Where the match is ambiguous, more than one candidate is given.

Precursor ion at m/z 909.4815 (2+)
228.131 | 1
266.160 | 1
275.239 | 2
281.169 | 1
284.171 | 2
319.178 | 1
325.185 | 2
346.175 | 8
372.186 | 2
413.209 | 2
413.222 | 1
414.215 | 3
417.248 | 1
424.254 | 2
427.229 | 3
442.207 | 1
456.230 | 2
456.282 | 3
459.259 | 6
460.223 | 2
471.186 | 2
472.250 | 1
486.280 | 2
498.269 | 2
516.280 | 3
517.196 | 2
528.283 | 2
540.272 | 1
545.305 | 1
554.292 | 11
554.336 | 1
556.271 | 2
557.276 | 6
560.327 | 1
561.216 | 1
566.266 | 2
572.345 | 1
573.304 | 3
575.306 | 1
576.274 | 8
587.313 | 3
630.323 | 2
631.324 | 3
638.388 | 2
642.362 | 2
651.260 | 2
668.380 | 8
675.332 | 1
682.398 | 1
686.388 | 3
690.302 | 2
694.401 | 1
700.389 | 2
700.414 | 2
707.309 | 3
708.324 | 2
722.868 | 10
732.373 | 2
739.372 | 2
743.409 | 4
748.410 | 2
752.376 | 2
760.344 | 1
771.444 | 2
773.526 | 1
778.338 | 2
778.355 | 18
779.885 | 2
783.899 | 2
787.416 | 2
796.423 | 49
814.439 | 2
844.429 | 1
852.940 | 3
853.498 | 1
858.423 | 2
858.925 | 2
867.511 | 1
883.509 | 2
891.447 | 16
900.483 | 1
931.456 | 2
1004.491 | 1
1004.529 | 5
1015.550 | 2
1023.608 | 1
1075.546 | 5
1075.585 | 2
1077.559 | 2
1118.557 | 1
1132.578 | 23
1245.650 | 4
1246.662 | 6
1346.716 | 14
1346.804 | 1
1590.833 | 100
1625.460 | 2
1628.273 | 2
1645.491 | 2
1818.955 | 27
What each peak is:
* 284.17 = y2
* 413.21 = y3
* 576.27 = y4
* 707.31 = y5
* 778.36 = y6
* 891.45 = y7
* 1004.53 = y8
* 1075.55 = y9
* 1132.58 = y10
* 1245.65 = y11
* 1346.72 = y12
* 1590.83 = y14
* 852.94 = y15²⁺
* 228.13 = b2
* 325.19 = b3
* 472.25 = b4
* 573.30 = b5
* 686.39 = b6
* 743.41 = b7
* 814.44 = b8
* 266.16 = y2-H2O
* 690.30 = y5-NH3
* 760.34 = y6-H2O
* 787.42 = y14-NH3²⁺
* 844.43 = y15-NH3²⁺
* 556.27 = b5-NH3
* 668.38 = b6-H2O
* 796.42 = b8-H2O
* 545.31 = a5
* 900.48 = precursor-H2O²⁺
* 346.18 = int. PFT
* 459.26 = int. PFTL
* 516.28 = int. PFTLG
* 587.31 = int. PFTLGA
* 1246.66 = y11 iso1
Best match: LNPFTLGALIAMYEHK
Assignment confidence: 99%
Formula: C85H132N20O22S
Error: -3.4 ppm
Matched intensity: 66%
Backbone bonds with an ion: 14 of 15
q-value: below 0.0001
Order taken from the database: H15-K16

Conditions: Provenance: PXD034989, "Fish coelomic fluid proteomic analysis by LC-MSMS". Enzyme: trypsin. For these measurements the instrument was timsTOF Pro.